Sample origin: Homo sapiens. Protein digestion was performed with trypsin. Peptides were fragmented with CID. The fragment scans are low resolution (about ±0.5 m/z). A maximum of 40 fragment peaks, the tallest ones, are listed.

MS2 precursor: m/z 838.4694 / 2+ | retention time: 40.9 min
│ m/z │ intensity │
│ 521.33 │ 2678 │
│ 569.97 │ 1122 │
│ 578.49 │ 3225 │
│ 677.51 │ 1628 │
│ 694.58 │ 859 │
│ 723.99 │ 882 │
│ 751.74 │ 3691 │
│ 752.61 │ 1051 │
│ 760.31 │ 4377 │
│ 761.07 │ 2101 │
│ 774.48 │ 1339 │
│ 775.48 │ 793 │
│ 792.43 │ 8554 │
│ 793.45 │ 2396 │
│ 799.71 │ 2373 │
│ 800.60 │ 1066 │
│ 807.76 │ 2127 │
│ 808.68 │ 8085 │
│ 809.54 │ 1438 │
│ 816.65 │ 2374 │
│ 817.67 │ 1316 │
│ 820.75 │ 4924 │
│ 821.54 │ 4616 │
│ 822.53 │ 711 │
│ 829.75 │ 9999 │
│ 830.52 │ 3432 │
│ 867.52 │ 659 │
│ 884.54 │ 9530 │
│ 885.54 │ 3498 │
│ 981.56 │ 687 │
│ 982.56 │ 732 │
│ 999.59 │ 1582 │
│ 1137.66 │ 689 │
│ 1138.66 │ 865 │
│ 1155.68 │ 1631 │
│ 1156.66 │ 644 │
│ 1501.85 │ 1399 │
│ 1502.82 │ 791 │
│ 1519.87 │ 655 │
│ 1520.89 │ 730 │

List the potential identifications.
1. (tmtpro)-TDRDK(tmtpro)YNR - 99%

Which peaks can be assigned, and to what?
829.75 -> precursor-H2O++ | 884.54 -> y4 | 792.43 -> b4 | 751.74 -> b7++ | 885.54 -> y4 M+1 | 578.49 -> y6++ | 521.33 -> b2 | 793.45 -> b4 M+1 | 1155.68 -> y6 | 677.51 -> b3 | 999.59 -> y5 | 1501.85 -> b7 | 774.48 -> b4-H2O | 1138.66 -> y6-NH3 | 694.58 -> b6++ | 1502.82 -> b7 M+1 | 982.56 -> y5-NH3 | 1137.66 -> y6-H2O | 981.56 -> y5-H2O | 867.52 -> y4-NH3 | 1156.66 -> y6 M+1

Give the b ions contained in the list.
b2, b3, b4, b6 and b7.

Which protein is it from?
Ubiquitin-conjugating enzyme E2 D3 (UBE2D3, P61077), residues 129 to 136.

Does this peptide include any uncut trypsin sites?
2 skipped, after R3 and K5.